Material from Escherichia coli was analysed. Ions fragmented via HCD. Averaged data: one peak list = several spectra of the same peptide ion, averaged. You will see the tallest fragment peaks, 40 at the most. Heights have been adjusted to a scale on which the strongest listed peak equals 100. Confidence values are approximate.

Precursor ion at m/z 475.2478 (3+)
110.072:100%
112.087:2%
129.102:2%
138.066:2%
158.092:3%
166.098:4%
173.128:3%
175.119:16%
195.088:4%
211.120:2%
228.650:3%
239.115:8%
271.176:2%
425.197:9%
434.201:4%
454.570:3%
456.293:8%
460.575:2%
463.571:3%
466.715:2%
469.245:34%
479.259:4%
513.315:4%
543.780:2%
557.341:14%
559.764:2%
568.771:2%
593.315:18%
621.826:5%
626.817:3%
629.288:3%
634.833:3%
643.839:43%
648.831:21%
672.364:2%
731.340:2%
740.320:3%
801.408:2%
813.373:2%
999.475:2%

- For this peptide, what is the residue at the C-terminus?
  Arginine (R).

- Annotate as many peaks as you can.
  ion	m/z
imm. H	110.072
y11 2+	643.839
precursor-H2O 3+	469.245
y10 2+	593.315
y1	175.119
y5	557.341
b7-H2O 2+	425.197
y4	456.293
b2	239.115
b7 2+	434.201
y8 2+	479.259
y11-H2O 2+	634.833
y4 2+	228.650
y1-NH3	158.092
b10-H2O 2+	559.764
y9 2+	543.780
b10 2+	568.771
y2-NH3	271.176
y6	672.364
a2	211.120
y7	801.408
imm. R-NH3	112.087

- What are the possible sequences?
  HTVEREDTPAIR
Match probability: 99%
Other contenders: none in contention

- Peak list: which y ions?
  y1, y4, y5, y6, y7, y8, y9, y10 and y11.

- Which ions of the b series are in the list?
  b2, b7 and b10.

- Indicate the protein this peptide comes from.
  Large ribosomal subunit protein uL30 (rpmD, P0AG51), residues 34 to 45.

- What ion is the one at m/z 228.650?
  At m/z 228.650 the ion is y4 2+, which denotes the last 4 residues (PAIR), charge 2+.